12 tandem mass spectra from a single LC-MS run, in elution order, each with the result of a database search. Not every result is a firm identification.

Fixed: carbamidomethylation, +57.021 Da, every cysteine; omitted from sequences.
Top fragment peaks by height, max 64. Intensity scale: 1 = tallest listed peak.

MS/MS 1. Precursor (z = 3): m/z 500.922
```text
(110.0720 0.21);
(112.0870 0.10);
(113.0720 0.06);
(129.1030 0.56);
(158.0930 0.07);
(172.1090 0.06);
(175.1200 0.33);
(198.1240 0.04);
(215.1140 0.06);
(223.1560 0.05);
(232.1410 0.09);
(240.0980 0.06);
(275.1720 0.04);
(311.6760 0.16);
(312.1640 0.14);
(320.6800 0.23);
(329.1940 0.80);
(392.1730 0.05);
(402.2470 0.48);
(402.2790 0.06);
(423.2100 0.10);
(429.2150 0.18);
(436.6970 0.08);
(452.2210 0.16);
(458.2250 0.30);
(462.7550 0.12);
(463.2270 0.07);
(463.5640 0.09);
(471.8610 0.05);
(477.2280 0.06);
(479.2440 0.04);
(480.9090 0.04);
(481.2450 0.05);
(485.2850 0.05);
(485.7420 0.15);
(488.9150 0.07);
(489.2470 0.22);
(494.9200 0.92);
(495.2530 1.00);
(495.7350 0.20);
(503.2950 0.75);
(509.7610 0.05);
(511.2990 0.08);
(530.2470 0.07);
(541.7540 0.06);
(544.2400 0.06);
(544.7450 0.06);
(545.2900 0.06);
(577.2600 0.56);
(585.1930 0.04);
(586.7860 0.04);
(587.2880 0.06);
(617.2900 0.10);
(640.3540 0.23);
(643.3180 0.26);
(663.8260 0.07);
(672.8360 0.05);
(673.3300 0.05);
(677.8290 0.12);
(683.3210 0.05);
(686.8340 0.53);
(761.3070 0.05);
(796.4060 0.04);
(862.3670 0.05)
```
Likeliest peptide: unassigned

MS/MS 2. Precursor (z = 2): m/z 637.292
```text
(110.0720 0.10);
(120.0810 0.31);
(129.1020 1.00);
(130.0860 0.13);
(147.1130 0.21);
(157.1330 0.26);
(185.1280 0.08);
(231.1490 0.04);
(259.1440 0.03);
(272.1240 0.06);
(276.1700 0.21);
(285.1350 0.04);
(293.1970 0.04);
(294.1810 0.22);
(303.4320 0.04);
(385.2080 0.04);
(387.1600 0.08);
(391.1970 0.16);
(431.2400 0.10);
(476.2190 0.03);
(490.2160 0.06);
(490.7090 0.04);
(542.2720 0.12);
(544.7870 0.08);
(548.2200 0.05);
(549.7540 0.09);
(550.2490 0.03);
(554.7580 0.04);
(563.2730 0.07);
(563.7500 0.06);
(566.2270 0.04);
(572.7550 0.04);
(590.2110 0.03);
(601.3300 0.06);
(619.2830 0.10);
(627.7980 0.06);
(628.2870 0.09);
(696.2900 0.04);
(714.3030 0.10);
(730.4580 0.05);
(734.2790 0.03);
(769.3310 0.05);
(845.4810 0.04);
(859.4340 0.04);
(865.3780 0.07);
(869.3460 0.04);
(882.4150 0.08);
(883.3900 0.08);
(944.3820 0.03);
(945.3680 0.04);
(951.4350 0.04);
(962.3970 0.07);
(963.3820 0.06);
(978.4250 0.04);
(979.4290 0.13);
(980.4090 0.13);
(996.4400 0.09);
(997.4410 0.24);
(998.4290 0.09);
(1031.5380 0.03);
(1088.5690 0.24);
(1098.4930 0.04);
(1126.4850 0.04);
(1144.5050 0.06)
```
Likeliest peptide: no reliable match

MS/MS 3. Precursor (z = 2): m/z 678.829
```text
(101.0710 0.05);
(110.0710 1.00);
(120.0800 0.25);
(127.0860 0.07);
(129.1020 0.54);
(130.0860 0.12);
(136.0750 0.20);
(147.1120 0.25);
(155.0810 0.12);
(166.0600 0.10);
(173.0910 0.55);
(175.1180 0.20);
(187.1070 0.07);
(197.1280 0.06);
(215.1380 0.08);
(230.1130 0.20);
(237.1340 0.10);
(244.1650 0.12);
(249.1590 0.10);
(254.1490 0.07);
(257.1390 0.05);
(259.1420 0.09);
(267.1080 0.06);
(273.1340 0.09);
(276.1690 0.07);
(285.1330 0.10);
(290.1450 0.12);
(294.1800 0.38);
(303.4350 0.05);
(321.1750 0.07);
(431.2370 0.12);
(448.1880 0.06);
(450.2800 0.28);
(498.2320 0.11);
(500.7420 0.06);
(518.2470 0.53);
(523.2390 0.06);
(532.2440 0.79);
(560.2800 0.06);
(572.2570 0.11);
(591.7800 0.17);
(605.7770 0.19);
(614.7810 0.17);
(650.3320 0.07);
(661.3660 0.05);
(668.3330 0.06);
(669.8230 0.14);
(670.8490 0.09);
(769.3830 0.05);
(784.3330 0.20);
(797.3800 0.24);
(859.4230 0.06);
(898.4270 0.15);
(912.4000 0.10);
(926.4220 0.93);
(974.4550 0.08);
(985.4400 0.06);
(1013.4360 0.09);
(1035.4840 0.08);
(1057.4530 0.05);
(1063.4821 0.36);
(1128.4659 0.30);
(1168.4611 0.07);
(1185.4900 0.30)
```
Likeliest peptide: no confident match

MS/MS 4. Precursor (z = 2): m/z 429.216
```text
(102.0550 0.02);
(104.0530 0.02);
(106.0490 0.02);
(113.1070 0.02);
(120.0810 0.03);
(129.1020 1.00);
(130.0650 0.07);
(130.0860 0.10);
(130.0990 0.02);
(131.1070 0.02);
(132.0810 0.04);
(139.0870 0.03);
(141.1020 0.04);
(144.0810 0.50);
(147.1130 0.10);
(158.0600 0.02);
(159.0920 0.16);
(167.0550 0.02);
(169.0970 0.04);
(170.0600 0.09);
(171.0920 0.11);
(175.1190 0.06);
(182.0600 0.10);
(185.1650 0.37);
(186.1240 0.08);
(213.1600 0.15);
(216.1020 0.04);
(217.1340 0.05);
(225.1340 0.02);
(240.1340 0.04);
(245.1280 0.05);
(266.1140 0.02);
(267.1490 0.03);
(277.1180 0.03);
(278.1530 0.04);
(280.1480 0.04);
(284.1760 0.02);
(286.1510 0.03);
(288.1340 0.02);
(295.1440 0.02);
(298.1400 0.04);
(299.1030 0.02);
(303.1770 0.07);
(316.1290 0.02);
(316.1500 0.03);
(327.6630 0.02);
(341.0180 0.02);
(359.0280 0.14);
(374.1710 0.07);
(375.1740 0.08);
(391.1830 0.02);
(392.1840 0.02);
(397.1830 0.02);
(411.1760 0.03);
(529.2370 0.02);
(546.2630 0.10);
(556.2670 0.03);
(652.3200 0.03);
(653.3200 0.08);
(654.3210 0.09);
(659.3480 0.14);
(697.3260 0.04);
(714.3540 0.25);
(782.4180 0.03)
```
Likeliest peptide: no peptide assigned

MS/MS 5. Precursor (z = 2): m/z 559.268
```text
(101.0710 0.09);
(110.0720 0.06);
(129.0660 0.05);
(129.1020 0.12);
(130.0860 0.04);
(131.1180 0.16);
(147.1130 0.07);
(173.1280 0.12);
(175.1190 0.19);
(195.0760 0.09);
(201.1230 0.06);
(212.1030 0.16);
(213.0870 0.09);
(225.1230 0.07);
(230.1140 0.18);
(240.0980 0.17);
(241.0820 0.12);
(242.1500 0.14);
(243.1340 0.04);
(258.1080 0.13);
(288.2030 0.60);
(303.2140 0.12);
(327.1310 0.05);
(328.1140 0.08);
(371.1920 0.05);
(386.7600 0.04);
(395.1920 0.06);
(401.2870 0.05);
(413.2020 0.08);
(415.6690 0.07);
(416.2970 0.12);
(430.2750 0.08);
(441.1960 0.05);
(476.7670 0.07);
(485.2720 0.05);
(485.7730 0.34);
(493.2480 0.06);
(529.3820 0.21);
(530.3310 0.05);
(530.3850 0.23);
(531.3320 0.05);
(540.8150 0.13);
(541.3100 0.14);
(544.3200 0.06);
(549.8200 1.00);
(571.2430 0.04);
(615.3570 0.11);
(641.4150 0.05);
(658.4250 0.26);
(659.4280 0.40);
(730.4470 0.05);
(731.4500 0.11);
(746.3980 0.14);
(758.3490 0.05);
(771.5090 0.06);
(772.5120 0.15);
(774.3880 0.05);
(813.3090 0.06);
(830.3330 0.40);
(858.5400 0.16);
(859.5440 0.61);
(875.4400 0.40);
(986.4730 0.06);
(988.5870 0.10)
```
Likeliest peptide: none found
Some peaks fit a peptide that may have been co-isolated: LQEMAQIQR (2+, m/z 558.80): 175.1190 [y1], 242.1500 [b2], 371.1920 [b3], 544.3200 [y4], 615.3570 [y5], 746.3980 [y6], 875.4400 [y7]

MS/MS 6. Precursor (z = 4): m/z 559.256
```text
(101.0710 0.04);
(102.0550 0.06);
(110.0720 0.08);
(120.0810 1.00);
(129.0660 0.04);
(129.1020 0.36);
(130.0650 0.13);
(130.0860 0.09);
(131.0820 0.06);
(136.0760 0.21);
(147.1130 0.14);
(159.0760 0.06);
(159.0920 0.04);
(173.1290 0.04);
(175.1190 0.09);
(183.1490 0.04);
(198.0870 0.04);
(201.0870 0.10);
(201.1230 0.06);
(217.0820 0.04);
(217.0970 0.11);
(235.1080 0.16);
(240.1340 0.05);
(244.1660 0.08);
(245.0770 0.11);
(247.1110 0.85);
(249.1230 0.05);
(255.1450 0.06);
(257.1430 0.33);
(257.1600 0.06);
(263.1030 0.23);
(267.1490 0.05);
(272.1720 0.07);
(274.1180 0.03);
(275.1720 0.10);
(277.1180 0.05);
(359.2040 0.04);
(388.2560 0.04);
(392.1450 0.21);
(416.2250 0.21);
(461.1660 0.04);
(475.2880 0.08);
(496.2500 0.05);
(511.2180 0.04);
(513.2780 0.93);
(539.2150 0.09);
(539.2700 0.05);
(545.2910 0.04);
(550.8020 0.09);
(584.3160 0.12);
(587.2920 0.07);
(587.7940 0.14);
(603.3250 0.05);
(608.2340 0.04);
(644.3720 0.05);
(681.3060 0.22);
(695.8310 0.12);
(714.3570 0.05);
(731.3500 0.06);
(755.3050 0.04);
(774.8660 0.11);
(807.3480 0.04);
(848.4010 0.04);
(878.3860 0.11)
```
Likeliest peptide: unassigned

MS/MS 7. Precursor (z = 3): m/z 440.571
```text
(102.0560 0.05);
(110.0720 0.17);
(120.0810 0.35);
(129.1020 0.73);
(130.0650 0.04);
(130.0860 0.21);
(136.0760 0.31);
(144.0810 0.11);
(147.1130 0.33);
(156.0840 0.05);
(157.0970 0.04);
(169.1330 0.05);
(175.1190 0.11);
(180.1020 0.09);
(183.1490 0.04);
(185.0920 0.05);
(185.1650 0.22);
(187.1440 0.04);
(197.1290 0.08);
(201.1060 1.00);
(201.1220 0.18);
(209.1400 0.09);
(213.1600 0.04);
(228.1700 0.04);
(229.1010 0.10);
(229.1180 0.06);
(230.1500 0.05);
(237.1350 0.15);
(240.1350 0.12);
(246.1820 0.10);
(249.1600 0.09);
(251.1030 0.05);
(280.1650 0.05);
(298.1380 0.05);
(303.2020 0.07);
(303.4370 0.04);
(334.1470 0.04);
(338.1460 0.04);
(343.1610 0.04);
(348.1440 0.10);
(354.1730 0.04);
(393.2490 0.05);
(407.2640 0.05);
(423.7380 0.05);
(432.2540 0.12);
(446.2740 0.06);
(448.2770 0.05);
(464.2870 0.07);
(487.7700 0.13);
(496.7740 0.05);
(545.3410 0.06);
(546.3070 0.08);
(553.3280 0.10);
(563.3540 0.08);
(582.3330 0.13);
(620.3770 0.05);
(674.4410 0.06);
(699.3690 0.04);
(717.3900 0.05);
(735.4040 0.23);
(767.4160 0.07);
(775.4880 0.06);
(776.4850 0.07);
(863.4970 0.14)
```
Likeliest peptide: unknown

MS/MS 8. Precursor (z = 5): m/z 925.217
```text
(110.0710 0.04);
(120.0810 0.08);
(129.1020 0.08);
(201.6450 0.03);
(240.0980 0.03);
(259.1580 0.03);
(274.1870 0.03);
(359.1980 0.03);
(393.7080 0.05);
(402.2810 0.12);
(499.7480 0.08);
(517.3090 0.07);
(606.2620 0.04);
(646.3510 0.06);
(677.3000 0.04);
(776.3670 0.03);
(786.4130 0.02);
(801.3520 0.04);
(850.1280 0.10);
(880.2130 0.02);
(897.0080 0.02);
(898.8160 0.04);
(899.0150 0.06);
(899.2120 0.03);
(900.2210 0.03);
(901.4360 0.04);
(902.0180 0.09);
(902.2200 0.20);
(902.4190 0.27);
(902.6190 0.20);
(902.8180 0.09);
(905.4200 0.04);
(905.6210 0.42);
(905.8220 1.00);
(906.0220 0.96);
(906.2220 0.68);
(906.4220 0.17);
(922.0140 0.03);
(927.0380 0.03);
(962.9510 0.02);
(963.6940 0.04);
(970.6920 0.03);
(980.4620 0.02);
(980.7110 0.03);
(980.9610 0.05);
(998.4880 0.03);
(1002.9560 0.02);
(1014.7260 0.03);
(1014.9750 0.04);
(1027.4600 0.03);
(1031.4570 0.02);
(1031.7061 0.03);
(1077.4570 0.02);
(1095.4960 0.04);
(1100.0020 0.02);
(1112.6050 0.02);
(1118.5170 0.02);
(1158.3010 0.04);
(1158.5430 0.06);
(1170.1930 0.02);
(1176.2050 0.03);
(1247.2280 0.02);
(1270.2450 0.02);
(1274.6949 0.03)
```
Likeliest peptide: unknown

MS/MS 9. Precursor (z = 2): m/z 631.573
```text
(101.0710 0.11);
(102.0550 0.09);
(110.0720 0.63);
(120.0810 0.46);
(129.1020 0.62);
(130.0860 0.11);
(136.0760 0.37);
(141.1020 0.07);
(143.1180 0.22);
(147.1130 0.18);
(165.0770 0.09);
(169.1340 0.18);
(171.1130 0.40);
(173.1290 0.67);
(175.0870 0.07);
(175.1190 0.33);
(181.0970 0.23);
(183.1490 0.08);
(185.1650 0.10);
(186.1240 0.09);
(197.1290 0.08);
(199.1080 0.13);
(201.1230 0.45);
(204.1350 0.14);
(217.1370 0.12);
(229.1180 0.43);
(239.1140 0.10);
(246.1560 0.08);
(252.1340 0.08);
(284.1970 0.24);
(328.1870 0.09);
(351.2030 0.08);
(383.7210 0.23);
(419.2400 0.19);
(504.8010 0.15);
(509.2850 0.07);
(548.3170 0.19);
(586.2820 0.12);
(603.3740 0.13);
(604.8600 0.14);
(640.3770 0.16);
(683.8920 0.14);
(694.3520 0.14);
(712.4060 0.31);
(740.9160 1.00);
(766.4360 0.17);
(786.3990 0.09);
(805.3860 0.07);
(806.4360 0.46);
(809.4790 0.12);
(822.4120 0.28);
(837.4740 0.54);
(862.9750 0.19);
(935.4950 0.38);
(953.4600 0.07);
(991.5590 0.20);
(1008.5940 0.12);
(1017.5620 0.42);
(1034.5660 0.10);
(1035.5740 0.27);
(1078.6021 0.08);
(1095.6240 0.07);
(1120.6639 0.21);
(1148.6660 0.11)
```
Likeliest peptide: not identified
Some peaks fit a peptide that may have been co-isolated: DLVIQNEYLR (2+, m/z 631.84): 175.1190 [y1], 229.1180 [b2], 328.1870 [b3], 694.3520 [y5], 822.4120 [y6], 935.4950 [y7], 1034.5660 [y8]

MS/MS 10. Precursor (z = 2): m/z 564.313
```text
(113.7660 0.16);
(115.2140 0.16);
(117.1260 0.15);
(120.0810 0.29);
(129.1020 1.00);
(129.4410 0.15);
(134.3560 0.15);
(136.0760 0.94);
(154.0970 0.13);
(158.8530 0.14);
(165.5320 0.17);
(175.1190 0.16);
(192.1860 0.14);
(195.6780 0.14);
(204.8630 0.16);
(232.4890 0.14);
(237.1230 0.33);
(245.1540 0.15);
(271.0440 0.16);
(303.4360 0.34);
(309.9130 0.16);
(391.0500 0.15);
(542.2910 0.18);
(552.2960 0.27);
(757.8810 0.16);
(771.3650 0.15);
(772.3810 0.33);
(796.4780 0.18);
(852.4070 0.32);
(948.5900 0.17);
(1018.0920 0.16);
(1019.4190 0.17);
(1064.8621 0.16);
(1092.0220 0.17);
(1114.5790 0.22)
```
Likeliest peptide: unidentified

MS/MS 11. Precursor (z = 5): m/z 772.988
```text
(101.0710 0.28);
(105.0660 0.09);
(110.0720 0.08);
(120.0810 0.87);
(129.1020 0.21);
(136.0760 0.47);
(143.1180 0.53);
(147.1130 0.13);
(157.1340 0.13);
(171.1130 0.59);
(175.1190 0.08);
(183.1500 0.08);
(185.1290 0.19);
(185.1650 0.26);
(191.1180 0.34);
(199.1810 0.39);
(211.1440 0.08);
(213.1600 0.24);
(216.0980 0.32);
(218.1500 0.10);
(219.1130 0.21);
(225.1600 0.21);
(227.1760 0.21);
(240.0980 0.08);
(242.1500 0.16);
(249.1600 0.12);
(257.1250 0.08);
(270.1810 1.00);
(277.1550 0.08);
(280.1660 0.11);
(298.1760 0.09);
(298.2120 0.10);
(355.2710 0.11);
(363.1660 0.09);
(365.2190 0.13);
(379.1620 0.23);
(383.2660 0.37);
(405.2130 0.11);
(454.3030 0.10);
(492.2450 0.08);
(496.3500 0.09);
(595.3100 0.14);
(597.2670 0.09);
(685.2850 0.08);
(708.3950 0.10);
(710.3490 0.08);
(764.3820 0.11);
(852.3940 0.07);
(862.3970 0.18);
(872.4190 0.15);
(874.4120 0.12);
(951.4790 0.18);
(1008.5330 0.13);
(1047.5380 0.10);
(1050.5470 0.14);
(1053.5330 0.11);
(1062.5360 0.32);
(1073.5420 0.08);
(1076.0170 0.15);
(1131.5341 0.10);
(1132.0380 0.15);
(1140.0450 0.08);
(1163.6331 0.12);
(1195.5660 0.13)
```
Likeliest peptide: no confident match

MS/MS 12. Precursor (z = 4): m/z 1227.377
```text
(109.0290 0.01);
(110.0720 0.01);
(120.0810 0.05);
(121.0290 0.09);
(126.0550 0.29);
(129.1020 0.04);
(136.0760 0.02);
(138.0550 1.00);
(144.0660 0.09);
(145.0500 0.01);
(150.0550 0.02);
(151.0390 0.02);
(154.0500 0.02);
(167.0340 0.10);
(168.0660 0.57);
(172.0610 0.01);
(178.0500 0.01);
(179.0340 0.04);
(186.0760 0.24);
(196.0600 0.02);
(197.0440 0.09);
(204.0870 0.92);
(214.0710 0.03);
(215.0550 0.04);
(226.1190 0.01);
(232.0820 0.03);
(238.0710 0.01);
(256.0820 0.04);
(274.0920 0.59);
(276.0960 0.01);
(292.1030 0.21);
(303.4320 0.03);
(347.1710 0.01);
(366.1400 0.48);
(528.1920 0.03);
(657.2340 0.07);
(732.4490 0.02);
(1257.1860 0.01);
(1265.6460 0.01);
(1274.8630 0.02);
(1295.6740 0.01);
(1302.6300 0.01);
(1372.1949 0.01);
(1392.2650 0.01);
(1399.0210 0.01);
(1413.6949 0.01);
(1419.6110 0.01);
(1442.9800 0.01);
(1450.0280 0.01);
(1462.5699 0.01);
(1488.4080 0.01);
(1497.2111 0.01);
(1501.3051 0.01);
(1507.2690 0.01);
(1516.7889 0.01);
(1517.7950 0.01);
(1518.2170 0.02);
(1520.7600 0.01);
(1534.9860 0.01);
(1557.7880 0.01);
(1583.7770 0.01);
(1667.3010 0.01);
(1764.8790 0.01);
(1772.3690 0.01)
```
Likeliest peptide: no peptide assigned

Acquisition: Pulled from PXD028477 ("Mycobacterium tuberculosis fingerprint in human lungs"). Organisms in this study: Homo sapiens and Mycobacterium tuberculosis H37Rv. EBC lyophilised; 35 µg protein in 5% SDS, TCEP/chloroacetamide, S-Trap trypsin digestion; nanoLC C18 50 cm, 60 min gradient, Q Exactive HF-X DDA top12 HCD; Mascot search against human and M. tuberculosis H37Rv. Sample details: material: exhaled breath condensate; extract: total protein, trypsin digest. Cleavage enzyme: trypsin. The mass spectrometer used for acquisition was Q Exactive HF-X.